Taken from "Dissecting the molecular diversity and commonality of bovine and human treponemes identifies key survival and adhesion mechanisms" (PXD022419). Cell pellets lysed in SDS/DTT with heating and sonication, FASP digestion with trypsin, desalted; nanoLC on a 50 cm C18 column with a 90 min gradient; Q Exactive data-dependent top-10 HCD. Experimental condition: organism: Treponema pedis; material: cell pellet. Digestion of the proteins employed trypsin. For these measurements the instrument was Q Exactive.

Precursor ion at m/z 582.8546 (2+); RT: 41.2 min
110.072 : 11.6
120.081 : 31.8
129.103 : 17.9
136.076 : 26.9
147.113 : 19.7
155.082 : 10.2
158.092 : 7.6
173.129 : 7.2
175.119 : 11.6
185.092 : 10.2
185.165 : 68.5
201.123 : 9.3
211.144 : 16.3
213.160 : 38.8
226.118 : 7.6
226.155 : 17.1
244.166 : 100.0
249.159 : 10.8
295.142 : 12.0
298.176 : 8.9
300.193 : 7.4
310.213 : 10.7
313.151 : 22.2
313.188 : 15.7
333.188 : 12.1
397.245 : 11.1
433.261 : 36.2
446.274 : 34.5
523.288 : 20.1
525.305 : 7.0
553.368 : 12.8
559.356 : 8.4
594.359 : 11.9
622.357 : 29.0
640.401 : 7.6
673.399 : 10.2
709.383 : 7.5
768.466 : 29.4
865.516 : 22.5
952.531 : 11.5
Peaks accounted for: y(1) +K at 147.11; y(2) +P at 244.17; y(5) +PLV at 553.37; y(6) +S at 640.40; y(8) +GA at 768.47; y(9) +P at 865.52; y(9)++ at 433.26; b(2) +VL at 213.16; b(3) +S at 300.19; b(4) +P at 397.25; b(6) +GA at 525.31; b(8) +SP at 709.38; y(1)-H2O at 129.10; y(2)-H2O at 226.16; a(2) at 185.17; PG internal at 155.08; LS-CO internal at 173.13; SP internal at 185.09; LS internal at 201.12; PL internal at 211.14; PGA internal at 226.12; LSP internal at 298.18; PLV internal at 310.21; SPGA internal at 313.15; PGASPL internal at 523.29
Candidate: VLSPGASPLVPK
Posterior probability: 99%
Not ruled out: none in contention
Monoisotopic mass: 1163.6914 Da
Share of listed intensity explained: 68%
Bond coverage: 8 of 11
Residues the ladder does not order: V1-L2, G5-A6, L9-V10